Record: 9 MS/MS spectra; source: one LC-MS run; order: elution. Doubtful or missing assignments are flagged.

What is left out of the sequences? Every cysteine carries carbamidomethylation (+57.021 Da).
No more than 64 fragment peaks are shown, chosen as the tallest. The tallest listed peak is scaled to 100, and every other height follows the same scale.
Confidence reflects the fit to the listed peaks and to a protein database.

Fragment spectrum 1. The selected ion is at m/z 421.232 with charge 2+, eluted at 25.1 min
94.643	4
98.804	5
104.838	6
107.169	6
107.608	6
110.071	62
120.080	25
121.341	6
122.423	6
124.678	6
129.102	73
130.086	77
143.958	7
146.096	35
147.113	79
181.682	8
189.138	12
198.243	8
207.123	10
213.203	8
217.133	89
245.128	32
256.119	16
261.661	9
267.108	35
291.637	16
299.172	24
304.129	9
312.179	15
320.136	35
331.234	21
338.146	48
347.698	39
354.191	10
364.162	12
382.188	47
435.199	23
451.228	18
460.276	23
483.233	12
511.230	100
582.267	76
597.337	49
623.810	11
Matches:
  (+26)-FAHEAIK (confidence 0.70)
  another sequence or form (confidence 0.30)
Fragment matches:
- immonium H, 110.071
- immonium F, 120.080
- y1-18, 129.102
- y1-17, 130.086
- a1, 146.096
- y1, 147.113
- a2, 217.133
- b2, 245.128
- b4^2, 256.119
- int(HE), 267.108
- b5^2, 291.637
- y5^2, 299.172
- int(AHE-18), 320.136
- y3, 331.234
- int(AHE), 338.146
- a3, 354.191
- b3, 382.188
- int(HEAI), 451.228
- y4, 460.276
- a4, 483.233
- b4, 511.230
- b5, 582.267
- y5, 597.337

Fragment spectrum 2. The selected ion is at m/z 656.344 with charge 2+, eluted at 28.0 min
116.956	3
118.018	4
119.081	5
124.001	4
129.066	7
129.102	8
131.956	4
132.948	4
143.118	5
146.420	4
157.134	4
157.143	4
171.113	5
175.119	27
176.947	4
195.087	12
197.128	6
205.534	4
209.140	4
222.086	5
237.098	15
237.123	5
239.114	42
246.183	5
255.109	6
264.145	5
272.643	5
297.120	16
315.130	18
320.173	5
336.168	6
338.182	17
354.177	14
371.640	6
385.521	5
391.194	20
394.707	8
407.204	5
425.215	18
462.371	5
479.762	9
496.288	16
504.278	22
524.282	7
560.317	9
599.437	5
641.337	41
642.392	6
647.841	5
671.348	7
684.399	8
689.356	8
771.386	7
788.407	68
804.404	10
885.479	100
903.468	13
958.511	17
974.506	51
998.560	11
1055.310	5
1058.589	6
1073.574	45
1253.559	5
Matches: not identified

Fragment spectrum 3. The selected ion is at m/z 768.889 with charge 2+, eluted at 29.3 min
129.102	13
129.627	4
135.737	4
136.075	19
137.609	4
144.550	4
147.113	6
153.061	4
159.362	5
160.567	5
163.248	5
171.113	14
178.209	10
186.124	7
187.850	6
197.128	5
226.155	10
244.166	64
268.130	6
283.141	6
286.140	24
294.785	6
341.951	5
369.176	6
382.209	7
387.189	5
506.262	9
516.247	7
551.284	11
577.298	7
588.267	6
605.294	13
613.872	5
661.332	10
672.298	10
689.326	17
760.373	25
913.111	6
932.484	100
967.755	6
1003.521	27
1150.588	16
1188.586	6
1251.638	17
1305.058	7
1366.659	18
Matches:
  (ac)-KDTFAPANVSGYPK (confidence 0.90)
Fragment matches:
- y1-18, 129.102
- immonium Y, 136.075
- y1, 147.113
- b1, 171.113
- y2-18, 226.155
- y2, 244.166
- b2-18, 268.130
- int(PAN), 283.141
- b2, 286.140
- b3-18, 369.176
- int(PANV), 382.209
- b3, 387.189
- b4-18, 516.247
- y5, 551.284
- a5, 577.298
- b5-17, 588.267
- b5, 605.294
- parent-17^2, 760.373
- y9, 932.484
- y10, 1003.521
- y11, 1150.588
- y12, 1251.638
- y13, 1366.659

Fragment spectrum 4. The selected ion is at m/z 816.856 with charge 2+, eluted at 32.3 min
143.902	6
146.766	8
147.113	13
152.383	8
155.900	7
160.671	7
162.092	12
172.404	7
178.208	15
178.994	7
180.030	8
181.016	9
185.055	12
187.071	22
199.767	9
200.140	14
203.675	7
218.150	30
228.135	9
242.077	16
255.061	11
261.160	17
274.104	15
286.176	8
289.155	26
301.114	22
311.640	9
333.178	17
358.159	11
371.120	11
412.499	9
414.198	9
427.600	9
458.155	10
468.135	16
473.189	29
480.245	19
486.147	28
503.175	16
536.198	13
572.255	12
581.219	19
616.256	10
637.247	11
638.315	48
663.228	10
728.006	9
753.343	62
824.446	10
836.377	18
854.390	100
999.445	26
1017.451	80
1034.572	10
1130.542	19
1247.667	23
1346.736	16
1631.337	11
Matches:
  DSGENLYTN(deam)GTFDAK (confidence 0.99)
Fragment matches:
- y1, 147.113
- b2-18, 185.055
- int(GE), 187.071
- y2-18, 200.140
- y2, 218.150
- int(NL), 228.135
- b3-18, 242.077
- int(SGE), 274.104
- int(GEN), 301.114
- y3, 333.178
- b4-18, 371.120
- int(GENL), 414.198
- y4, 480.245
- b5-17, 486.147
- b5, 503.175
- b6, 616.256
- y6, 638.315
- y7, 753.343
- y8-18, 836.377
- y8, 854.390
- y9-18, 999.445
- y9, 1017.451
- y10, 1130.542

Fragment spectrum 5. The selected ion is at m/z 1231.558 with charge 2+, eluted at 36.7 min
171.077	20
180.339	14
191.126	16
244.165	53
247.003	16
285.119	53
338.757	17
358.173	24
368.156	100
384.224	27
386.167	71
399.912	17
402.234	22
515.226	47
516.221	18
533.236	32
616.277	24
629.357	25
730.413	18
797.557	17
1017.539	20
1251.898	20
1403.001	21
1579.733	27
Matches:
  (+26)-SGNTFTSYSSDNGTTWTQVGTPK (confidence 0.40)
  another sequence or form (confidence 0.60)
Fragment matches:
- b2, 171.077
- y2, 244.165
- b3, 285.119
- a4, 358.173
- b4-18, 368.156
- y4-18, 384.224
- b4, 386.167
- y4, 402.234
- b5-18, 515.226
- b5, 533.236
- b6-18, 616.277
- y6, 629.357
- y7, 730.413
- y9, 1017.539

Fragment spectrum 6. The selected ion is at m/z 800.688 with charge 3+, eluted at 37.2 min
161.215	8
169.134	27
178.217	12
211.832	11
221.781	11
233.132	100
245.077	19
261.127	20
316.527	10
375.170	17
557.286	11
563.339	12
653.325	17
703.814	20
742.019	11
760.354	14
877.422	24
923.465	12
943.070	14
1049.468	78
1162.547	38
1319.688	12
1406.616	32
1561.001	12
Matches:
  M(ox)INNEDFLDEIGDSHFSSNAK selected as M+1 (confidence 0.90)
Fragment matches:
- a2, 233.132
- int(ED), 245.077
- b2, 261.127
- b3, 375.170
- y6, 653.325
- y13^2, 703.814
- y14^2, 760.354
- y8, 877.422
- y10, 1049.468
- y11, 1162.547
- y13, 1406.616

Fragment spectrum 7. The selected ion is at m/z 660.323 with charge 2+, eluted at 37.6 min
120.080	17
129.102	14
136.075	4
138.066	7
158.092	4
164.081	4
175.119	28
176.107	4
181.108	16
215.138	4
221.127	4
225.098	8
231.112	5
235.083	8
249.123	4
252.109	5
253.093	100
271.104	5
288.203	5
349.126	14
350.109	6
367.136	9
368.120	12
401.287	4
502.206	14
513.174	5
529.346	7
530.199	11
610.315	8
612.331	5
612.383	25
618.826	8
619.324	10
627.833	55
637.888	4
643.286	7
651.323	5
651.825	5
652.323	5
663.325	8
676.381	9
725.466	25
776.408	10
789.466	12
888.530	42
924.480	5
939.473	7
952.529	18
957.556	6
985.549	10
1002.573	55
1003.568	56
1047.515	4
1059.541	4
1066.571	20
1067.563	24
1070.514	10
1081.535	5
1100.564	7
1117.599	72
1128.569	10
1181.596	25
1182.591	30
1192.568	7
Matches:
  HDNYLM(ox)QLLR selected as M+1 (confidence 0.80)
  HDN(deam)YLM(ox)QLLR (confidence 0.05)
The extra dalton could be deamidation or an isotope peak.
Fragment matches (top candidate):
- immonium Y, 136.075
- y1-17, 158.092
- y1, 175.119
- a2, 225.098
- b2-18, 235.083
- b2, 253.093
- y2, 288.203
- b3-18, 349.126
- b3-17, 350.109
- b3, 367.136
- y3, 401.287
- a4, 502.206
- b4-17, 513.174
- y4, 529.346
- b4, 530.199
- y5-64, 612.383
- parent-64^2, 627.833
- b5, 643.286
- parent-17^2, 651.323
- parent-17^2 13C, 651.825
- parent-17^2 13C2, 652.323
- y5, 676.381
- y6-64, 725.466
- y6, 789.466
- y7-64, 888.530
- y7, 952.529
- y8-64, 1002.573
- y8-64 13C, 1003.568
- y8, 1066.571
- y9-64, 1117.599
- y9, 1181.596
- y9 13C, 1182.591

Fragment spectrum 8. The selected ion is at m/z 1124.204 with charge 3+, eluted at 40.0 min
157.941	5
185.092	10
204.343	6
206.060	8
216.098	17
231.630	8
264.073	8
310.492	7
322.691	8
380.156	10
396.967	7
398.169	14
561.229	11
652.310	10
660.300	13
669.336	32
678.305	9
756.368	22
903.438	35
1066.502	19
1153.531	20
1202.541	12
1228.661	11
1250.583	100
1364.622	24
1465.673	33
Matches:
  EANTYVLKPGDQFGGSQITNPSYFSPAYYR (confidence 0.90)
Fragment matches:
- int(PS), 185.092
- int(NT), 216.098
- b4-18, 398.169
- b5-18, 561.229
- y5-17, 652.310
- b6-18, 660.300
- y5, 669.336
- b6, 678.305
- y6, 756.368
- y7, 903.438
- y8, 1066.502
- y9, 1153.531
- y10, 1250.583
- y11, 1364.622
- y12, 1465.673

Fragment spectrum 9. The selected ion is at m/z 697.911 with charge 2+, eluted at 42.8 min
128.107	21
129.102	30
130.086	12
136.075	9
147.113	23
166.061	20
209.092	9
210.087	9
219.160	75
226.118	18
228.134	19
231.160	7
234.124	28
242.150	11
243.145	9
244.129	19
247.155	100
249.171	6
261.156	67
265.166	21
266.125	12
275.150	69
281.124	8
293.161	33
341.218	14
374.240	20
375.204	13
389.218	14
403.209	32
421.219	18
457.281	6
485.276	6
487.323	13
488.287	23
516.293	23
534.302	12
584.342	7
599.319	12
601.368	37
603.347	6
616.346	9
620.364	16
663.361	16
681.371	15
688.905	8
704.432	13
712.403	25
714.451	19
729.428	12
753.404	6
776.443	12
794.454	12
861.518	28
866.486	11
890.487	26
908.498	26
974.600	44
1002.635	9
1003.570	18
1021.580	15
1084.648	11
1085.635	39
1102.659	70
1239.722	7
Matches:
  (ac)-IHQLFINLINK (confidence 0.85)
  another sequence or form (confidence 0.15)
Fragment matches:
- a1, 128.107
- y1-18, 129.102
- y1-17, 130.086
- y1, 147.113
- int(IN), 228.134
- int(QL), 242.150
- y2-18, 243.145
- y2-17, 244.129
- y2, 261.156
- a2, 265.166
- int(HQ), 266.125
- b2-18, 275.150
- b2, 293.161
- int(INL), 341.218
- y3, 374.240
- int(FIN), 375.204
- b6-17^2, 389.218
- b3-18, 403.209
- b3, 421.219
- y4, 487.323
- int(LFIN), 488.287
- b4-18, 516.293
- b4, 534.302
- y5-17, 584.342
- y5, 601.368
- b10-17^2, 616.346
- y10^2, 620.364
- b5-18, 663.361
- b5, 681.371
- parent-18^2, 688.905
- y6, 714.451
- b6-18, 776.443
- b6, 794.454
- y7, 861.518
- b7-18, 890.487
- b7, 908.498
- y8, 974.600
- b8-18, 1003.570
- b8, 1021.580
- y9-17, 1085.635
- y9, 1102.659
- y10, 1239.722

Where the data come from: This sample is of Flavobacterium johnsoniae UW101 origin. Cells fractionated into membrane, soluble and culture fluid; SDS-PAGE, 12 gel bands excised, in-gel trypsin digestion; label-free LC-MS/MS on Orbitrap Fusion Lumos. Recorded for this sample: strain: UW101; extract: SDS-PAGE gel bands, trypsin digest. The proteins had been digested by trypsin. Measured on Orbitrap Fusion Lumos.